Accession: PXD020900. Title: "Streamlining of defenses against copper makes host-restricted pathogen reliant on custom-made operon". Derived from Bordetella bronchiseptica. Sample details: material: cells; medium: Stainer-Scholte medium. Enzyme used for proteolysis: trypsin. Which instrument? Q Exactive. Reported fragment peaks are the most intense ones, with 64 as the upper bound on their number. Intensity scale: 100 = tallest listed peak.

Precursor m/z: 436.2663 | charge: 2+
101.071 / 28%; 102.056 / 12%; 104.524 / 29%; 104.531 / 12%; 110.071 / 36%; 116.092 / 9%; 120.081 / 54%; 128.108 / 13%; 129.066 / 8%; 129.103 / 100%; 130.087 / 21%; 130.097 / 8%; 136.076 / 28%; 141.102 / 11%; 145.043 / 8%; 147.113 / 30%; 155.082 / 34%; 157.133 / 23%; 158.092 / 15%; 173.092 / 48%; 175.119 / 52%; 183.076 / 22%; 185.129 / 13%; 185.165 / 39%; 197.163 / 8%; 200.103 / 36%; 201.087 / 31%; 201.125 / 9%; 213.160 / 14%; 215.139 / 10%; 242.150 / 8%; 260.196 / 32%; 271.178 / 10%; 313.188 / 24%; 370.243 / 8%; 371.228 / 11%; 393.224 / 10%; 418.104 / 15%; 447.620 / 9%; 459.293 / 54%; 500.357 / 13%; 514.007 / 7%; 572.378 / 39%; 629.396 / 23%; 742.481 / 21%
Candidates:
1. EAVIAQLK: almost certain
PTMs: none
Elemental formula: C39H70N10O12
Mass error: +0.7 ppm
Matched intensity: 46%
Bond coverage: 6 of 7
From protein: DegT/DnrJ/EryC1/StrS aminotransferase family protein (L490_5011, A0ABR4RGA7)
Observed mass: 870.518 Da
Order not shown by the fragments: A5-Q6
Fragment ions: 101.071 imm(Q); 102.056 a1; 129.103 y1-H2O; 130.087 y1-NH3; 147.113 y1; 173.092 a2; 183.076 b2-H2O; 201.087 b2; 260.196 y2; 313.188 int(IAQ); 370.243 y3-H2O; 371.228 y3-NH3; 459.293 y4; 572.378 y5; 742.481 y7